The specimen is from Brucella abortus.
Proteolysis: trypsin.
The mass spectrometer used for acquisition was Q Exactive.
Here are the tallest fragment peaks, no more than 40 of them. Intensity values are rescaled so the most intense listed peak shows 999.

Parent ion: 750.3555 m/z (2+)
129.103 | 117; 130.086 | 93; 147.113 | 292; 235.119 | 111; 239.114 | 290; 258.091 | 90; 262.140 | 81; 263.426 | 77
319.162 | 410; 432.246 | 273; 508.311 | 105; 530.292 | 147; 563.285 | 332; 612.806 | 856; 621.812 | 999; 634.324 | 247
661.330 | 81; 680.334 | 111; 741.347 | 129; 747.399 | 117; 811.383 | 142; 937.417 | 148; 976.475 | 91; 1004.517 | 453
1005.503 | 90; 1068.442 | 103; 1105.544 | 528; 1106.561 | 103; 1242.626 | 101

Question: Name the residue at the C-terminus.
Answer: K = lysine.

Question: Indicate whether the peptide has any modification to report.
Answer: Yes. To report: carbamidomethylation on C1.

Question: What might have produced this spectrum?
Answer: C(cam)PHTDAALAMLGDK (0.99)

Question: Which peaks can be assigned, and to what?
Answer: 129.103 [y1-H2O], 130.086 [y1-NH3], 147.113 [y1], 235.119 [internal PH], 239.114 [internal HT], 258.091 [b2], 262.140 [y2], 319.162 [y3], 432.246 [y4], 563.285 [y5], 612.806 [y12-H2O^2+], 621.812 [y12^2+], 634.324 [y6], 661.330 [y13-H2O^2+], 741.347 [precursor-H2O^2+], 747.399 [y7], 937.417 [b9], 1004.517 [y10], 1068.442 [b10], 1105.544 [y11], 1242.626 [y12]